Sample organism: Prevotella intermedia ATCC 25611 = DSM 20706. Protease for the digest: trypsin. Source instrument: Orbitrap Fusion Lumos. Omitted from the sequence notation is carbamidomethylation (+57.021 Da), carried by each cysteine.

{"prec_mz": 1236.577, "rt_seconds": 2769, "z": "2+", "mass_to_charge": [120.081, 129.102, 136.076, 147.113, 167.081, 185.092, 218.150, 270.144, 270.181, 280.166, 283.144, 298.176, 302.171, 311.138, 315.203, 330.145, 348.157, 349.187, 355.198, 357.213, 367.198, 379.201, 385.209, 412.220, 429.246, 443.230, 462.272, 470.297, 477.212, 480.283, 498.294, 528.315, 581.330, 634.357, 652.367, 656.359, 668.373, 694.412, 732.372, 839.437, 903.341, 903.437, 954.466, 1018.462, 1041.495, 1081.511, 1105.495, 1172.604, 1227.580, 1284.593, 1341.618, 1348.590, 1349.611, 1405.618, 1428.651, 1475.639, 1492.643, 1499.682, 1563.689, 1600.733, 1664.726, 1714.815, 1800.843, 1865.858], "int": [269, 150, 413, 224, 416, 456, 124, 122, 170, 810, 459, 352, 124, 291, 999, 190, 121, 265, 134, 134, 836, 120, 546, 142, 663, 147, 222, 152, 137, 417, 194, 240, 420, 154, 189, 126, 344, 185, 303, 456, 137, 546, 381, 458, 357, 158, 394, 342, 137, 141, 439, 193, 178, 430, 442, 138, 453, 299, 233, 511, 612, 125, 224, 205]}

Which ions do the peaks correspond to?
120.08 (immonium F) | 129.10 (y1-H2O) | 136.08 (immonium Y) | 147.11 (y1) | 167.08 (internal-PS-H2O) | 185.09 (internal-PS) | 218.15 (y2) | 283.14 (a2) | 298.18 (y3-NH3) | 302.17 (internal-SIT) | 311.14 (b2) | 315.20 (y3) | 330.15 (internal-YPS-H2O) | 348.16 (internal-YPS) | 385.21 (internal-PSLS) | 412.22 (y4-NH3) | 429.25 (y4) | 477.21 (b4-H2O) | 498.29 (internal-PSLSI) | 528.32 (y5) | 668.37 (y7-CH4SO) | 732.37 (y7) | 839.44 (y9-CH4SO) | 903.44 (y9) | 954.47 (y10-CH4SO) | 1018.46 (y10) | 1041.50 (y11-CH4SO) | 1081.51 (y22(2+)) | 1105.50 (y11) | 1227.58 (precursor-H2O(2+)) | 1284.59 (y13-CH4SO) | 1341.62 (y14-CH4SO) | 1348.59 (y13) | 1405.62 (y14) | 1428.65 (y15-CH4SO) | 1492.64 (y15) | 1499.68 (y16-CH4SO) | 1563.69 (y16) | 1600.73 (y17-CH4SO) | 1664.73 (y17) | 1800.84 (y19-CH4SO)

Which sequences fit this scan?
FYPSLSITASGGWSN[Deamidated]GNGM[Oxidation]VNPAK
Match confidence: secure, 98%
Next best: none